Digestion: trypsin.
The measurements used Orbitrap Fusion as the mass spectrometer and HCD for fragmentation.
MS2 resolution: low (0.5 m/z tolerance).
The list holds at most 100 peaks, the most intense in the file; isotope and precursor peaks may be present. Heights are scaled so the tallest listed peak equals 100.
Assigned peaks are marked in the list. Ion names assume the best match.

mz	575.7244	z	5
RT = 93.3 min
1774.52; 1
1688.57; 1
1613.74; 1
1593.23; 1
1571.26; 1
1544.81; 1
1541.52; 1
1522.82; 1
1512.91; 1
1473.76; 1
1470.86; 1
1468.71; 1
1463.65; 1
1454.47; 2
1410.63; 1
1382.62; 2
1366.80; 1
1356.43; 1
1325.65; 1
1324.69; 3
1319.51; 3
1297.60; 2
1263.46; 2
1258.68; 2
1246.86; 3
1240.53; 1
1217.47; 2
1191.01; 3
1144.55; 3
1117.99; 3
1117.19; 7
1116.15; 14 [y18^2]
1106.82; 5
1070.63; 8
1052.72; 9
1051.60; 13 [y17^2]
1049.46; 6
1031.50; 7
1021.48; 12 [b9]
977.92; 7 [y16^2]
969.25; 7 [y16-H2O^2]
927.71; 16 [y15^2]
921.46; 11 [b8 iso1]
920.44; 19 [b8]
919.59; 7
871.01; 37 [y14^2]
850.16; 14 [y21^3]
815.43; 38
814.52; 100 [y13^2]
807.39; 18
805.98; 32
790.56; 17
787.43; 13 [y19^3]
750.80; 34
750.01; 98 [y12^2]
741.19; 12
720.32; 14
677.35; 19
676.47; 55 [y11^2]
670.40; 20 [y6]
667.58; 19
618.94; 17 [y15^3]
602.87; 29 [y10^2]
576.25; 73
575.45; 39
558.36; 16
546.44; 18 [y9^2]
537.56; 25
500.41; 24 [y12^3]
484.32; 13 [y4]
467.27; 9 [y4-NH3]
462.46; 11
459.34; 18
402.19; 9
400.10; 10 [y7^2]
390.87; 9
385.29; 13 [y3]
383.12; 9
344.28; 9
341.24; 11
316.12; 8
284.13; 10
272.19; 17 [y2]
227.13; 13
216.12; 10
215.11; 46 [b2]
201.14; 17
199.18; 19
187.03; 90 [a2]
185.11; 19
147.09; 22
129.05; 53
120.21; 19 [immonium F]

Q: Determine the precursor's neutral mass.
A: With 1.00728 as the proton mass, (m/z − 1.00728) × 5 = 2873.586 Da.

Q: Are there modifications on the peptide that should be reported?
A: None.

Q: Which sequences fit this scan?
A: ITLTSKEFTLLEFFLRHQGEVLPR 99%

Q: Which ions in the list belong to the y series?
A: y2, y3, y4, y6, y7, y9, y10, y11, y12, y13, y14, y15, y16, y17, y18, y19 and y21.

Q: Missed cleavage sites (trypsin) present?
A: 2; cleavage was missed after K6 and R16.

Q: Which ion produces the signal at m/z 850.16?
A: The ion at m/z 850.16 is y21^3, corresponding to the last 21 residues (TSKEFTLLEFFLRHQGEVLPR), charge 3+.

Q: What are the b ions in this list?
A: b2, b8 and b9.